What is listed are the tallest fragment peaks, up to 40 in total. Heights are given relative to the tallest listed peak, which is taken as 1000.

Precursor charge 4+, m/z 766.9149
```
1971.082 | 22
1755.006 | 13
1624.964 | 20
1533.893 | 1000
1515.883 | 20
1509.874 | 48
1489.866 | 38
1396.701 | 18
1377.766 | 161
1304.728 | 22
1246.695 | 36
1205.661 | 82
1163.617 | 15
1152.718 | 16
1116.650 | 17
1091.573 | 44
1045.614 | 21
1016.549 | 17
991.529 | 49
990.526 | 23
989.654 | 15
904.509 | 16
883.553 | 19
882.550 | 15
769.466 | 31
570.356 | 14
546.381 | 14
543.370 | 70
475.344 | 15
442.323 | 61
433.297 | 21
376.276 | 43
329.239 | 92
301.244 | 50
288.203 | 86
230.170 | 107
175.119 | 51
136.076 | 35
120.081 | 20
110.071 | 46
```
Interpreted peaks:
m/z 376.276: y1
m/z 433.297: y2
m/z 570.356: y3
m/z 989.654: b5
m/z 1152.718: b6
m/z 1509.874: b9
m/z 110.071: immonium H
m/z 120.081: immonium F
m/z 136.076: immonium Y
m/z 230.170: tag ion
Best hit: [TMT6plex]-K[TMT6plex]LAFAYLEDLHSEFDEQHGK[TMT6plex] (90%)
PTMs: a TMT 6/10/11-plex tag on the N-terminus, a TMT 6/10/11-plex tag on K1 and a TMT 6/10/11-plex tag on K20; Chemical formula: C132[13C]12H217N30[15N]3O40; Calculated monoisotopic mass: 3063.6274 Da; Precursor mass error: +1.0 ppm; Cleavages seen: 6 of 19; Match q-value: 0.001; Source protein: Vesicle-trafficking protein SEC22b (SEC22B, O75396); Location: 82-101; Organism: Homo sapiens; Observed mass: 3063.630 Da; Order taken from the database: K1-A5, L7-D9, L10-Q17

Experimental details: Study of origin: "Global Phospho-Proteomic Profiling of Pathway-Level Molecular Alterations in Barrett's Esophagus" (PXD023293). Material from Homo sapiens was analysed. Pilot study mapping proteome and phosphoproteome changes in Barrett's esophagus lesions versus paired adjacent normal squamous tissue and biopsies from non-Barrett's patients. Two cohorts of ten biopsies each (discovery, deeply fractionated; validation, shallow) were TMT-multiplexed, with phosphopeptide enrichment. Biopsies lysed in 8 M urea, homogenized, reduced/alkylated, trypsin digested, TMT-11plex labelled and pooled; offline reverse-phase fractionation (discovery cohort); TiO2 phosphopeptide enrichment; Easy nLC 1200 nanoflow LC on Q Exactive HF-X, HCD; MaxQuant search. Sample details: material: esophageal biopsy; multiplexed: Barrett's esophagus, paired adjacent normal and non-Barrett's control biopsies. Proteins were subjected to digestion with trypsin. Acquired on Q Exactive HF-X. These are deconvoluted peaks, so an ion of higher charge, the precursor included, can appear at its 1+ m/z.